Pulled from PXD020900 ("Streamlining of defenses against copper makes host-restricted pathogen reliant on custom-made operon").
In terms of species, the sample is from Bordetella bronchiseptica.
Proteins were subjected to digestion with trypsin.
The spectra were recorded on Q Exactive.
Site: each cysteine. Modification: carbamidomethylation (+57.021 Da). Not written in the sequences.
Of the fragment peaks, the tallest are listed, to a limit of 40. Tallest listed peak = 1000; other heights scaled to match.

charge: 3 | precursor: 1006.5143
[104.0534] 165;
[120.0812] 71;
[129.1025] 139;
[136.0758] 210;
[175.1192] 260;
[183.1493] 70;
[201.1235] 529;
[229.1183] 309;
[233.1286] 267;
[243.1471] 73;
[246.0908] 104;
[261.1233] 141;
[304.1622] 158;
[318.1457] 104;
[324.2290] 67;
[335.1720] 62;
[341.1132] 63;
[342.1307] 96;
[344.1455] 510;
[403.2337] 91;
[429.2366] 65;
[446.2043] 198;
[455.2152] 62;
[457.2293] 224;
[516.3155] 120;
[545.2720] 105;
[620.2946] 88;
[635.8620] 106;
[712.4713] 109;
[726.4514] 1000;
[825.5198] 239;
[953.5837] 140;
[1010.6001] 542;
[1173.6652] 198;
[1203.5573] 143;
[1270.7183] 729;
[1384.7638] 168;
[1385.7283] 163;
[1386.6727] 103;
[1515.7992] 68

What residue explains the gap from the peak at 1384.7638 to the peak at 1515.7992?
The spacing of 131.0354 matches methionine (M), whose residue mass is 131.0405.

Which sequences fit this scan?
DIDLYNKPEDISVMNPYGQVPILVER, 0.99

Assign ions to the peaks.
y1: 175.1192
y2: 304.1622
y3: 403.2337
y4: 516.3155
y6: 726.4514
y7: 825.5198
y8: 953.5837
y9: 1010.6001
y10: 1173.6652
y11: 1270.7183
y11++: 635.8620
y12: 1384.7638
y13: 1515.7992
b2: 229.1183
b3: 344.1455
b4: 457.2293
b5: 620.2946
b10: 1203.5573
a2: 201.1235
a4: 429.2366
internal PY-CO: 233.1286
internal NK: 243.1471
internal MN: 246.0908
internal PY: 261.1233
internal PYG: 318.1457
internal PIL: 324.2290
internal PED: 342.1307
internal PYGQ: 446.2043
internal PEDI: 455.2152
internal PYGQV: 545.2720
M immonium: 104.0534
Y immonium: 136.0758

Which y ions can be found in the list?
y1, y2, y3, y4, y6, y7, y8, y9, y10, y11, y12 and y13.

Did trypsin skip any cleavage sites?
None.

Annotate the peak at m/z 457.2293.
Ion: b4. m/z: 457.2293. Corresponds to the first 4 residues (DIDL), charge 1+.